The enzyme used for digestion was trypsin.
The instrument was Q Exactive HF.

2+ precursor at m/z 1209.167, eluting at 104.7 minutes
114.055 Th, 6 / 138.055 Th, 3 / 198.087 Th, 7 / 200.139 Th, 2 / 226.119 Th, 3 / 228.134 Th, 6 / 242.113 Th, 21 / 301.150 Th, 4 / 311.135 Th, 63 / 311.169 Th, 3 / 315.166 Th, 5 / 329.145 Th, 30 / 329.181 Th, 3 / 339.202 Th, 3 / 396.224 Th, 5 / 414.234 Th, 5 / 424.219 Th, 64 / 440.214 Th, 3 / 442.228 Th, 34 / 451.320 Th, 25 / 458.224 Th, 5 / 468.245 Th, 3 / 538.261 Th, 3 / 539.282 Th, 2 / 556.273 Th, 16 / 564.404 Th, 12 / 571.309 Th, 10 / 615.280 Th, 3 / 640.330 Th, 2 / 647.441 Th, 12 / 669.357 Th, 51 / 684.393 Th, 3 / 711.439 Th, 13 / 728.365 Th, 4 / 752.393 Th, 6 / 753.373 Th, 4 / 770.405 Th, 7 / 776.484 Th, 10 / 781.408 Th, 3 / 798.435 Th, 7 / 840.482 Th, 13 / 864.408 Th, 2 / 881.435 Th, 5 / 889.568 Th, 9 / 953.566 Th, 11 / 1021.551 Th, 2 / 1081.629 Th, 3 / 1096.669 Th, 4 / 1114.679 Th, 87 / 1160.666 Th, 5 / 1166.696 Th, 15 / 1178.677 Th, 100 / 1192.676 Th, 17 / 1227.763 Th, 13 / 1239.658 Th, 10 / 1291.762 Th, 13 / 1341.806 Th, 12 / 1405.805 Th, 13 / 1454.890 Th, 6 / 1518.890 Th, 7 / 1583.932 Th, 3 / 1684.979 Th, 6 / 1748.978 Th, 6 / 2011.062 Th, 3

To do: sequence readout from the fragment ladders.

The precursor ion (m/z 1209.167, charge 2+) has a neutral mass of 2416.319 Da.

The y series goes from the C-terminus, and its starting value is water plus a proton (19.018):
y1 451.320: +432.302 = K(+304.21)
y2 564.404: +113.084 = L/I
y3 711.439: +147.035 = M(+15.99)
y4 840.482: +129.043 = E
y5 953.566: +113.084 = L/I
y6 1081.629: +128.063 = Q
y7 1178.677: +97.048 = P
y8 1291.762: +113.085 = L/I
y9 1405.805: +114.043 = N
y10 1518.890: +113.085 = L/I
y12 1748.978: +230.088 = tentatively E + T, order unknown
Subtracting the last y ion from MH+: 668.35 = residues left unassigned

b ladder as read from the N-terminus, with a proton (1.007) as the base:
b1 114.055: +113.048 = A with the terminal +42.01
b2 242.113: +128.058 = Q
b3 329.145: +87.032 = S
b4 442.228: +113.083 = L/I
b5 556.273: +114.045 = N
b6 669.357: +113.084 = L/I
b7 770.405: +101.048 = T
b ion 1239.658: +469.253 = residues left unassigned

b 770.405 plus y 1518.890 differs from the neutral mass plus two protons by 129.04 = E

Answer: the peptide is [Acetyl]-AQSINITELNLPQLEM[Oxidation]LK[TMTpro], with calculated mass 2416.321 Da. These steps cannot tell L from I.

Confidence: 99%
Assignments: 114.06 -> b1, 200.14 -> internal IN-CO, 226.12 -> internal PQ, 228.13 -> internal IN, 242.11 -> b2, 301.15 -> a3, 311.14 -> b3-H2O, 311.17 -> internal QSI-H2O, 315.17 -> internal SIN, 329.15 -> b3, 329.18 -> internal QSI, 339.20 -> internal LPQ, 414.23 -> a4, 424.22 -> b4-H2O, 442.23 -> b4, 451.32 -> y1, 458.22 -> internal NITE, 468.25 -> internal PQLE, 538.26 -> b5-H2O, 556.27 -> b5, 564.40 -> y2, 615.28 -> internal PQLEM[Oxidation], 647.44 -> y3-CH4SO, 669.36 -> b6, 711.44 -> y3, 728.37 -> internal PQLEM[Oxidation]L, 752.39 -> b7-H2O, 753.37 -> b7-NH3, 770.41 -> b7, 776.48 -> y4-CH4SO, 840.48 -> y4, 881.44 -> b8-H2O, 889.57 -> y5-CH4SO, 953.57 -> y5, 1081.63 -> y6, 1114.68 -> y7-CH4SO, 1160.67 -> y7-H2O, 1178.68 -> y7, 1227.76 -> y8-CH4SO, 1239.66 -> b11, 1291.76 -> y8, 1341.81 -> y9-CH4SO, 1405.81 -> y9, 1454.89 -> y10-CH4SO, 1518.89 -> y10, 1583.93 -> y11-CH4SO, 1684.98 -> y12-CH4SO, 1748.98 -> y12